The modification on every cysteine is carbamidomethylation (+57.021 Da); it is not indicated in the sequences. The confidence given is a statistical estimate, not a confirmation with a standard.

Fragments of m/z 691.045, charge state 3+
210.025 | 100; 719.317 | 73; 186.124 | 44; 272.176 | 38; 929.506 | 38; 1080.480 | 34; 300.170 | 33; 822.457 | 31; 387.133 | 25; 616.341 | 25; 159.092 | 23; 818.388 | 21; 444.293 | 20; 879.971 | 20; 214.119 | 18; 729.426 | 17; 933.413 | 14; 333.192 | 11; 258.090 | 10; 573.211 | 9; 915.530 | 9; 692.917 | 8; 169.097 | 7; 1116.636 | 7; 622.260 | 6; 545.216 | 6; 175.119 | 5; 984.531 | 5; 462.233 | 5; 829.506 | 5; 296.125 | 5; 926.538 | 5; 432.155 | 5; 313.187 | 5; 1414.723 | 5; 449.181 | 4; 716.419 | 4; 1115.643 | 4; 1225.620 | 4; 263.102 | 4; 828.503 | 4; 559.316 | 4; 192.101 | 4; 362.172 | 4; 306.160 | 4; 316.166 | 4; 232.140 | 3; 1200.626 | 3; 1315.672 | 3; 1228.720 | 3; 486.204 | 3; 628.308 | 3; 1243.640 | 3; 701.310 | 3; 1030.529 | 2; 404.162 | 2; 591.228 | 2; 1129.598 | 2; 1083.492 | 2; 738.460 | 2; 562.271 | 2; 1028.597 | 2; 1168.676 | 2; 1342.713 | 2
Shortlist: {"NVVDGSDRISLSVLGDVLGR": "confident"}
PTMs: none
Formula: C87H151N27O31
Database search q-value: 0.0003
Protein: Alpha-2-macroglobulin isoform X1 (LOC106612536, A0ABM3FAW8)
Protein positions: 956-975
Protein's organism: Salmo salar
Peak assignments: 175.12 y1 | 186.12 a2 | 214.12 b2 | 232.14 y2 | 313.19 b3 | 444.29 y4 | 559.32 y5 | 616.34 y6 | 692.92 y13^2 | 729.43 y7 | 822.46 y16^2 | 879.97 y17^2 | 915.53 y9 | 929.51 y18^2 | 1115.64 y11 | 1225.62 b12-H2O | 1228.72 y12

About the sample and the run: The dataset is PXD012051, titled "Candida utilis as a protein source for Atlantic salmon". Sampled organism(s): Salmo salar. Sample conditions: material: blood plasma. Enzyme used for proteolysis: trypsin. Which instrument? Q Exactive.